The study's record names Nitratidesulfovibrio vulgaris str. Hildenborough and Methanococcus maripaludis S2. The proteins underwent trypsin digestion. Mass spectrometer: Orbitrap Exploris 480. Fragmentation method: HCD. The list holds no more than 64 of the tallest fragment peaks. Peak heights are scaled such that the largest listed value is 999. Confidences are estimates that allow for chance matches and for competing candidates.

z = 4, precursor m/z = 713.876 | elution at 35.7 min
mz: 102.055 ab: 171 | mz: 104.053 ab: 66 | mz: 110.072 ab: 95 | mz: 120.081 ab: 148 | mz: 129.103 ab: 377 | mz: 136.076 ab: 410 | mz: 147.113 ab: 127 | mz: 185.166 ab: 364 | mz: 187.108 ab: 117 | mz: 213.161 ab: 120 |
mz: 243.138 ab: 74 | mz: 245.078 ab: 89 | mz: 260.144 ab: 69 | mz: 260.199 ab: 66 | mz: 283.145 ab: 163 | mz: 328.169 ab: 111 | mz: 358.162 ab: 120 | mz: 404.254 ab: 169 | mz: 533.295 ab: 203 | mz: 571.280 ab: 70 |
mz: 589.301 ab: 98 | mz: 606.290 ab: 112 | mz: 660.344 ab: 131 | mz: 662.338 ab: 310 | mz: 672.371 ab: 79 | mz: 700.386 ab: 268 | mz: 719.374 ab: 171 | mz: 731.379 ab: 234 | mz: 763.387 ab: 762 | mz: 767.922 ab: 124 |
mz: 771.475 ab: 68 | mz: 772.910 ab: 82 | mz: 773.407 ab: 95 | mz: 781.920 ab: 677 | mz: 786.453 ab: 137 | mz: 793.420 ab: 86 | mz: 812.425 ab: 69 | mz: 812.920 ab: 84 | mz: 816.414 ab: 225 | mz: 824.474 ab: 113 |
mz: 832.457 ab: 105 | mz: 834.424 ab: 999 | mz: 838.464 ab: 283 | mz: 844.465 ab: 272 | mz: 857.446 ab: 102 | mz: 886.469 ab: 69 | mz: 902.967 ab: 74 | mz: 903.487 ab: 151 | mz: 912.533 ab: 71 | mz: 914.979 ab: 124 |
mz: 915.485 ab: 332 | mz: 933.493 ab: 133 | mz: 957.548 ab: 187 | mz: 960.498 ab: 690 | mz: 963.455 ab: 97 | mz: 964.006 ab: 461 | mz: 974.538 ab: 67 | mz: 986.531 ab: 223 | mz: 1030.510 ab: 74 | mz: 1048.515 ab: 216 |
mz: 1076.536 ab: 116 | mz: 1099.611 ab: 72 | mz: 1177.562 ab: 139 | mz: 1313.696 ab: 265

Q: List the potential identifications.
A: MKESLAAILKQEGYIEDVATEEGSIK, near certain, 99%

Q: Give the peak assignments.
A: {"147.113": "y1", "260.199": "y2", "404.254": "y4", "533.295": "y5", "662.338": "y6", "763.387": "y7", "834.424": "y8", "933.493": "y9", "1048.515": "y10", "1177.562": "y11", "260.144": "b2", "589.301": "b5", "660.344": "b6", "731.379": "b7", "844.465": "b8", "957.548": "b9", "700.386": "b13++", "781.920": "b14++", "838.464": "b15++", "960.498": "b17++", "129.103": "y1-H2O", "816.414": "y8-H2O", "915.485": "y9-H2O", "1030.510": "y10-H2O", "772.910": "b14-H2O++", "773.407": "b14-NH3++", "245.078": "ED internal", "358.162": "IED internal", "102.055": "imm. E", "104.053": "imm. M", "136.076": "imm. Y"}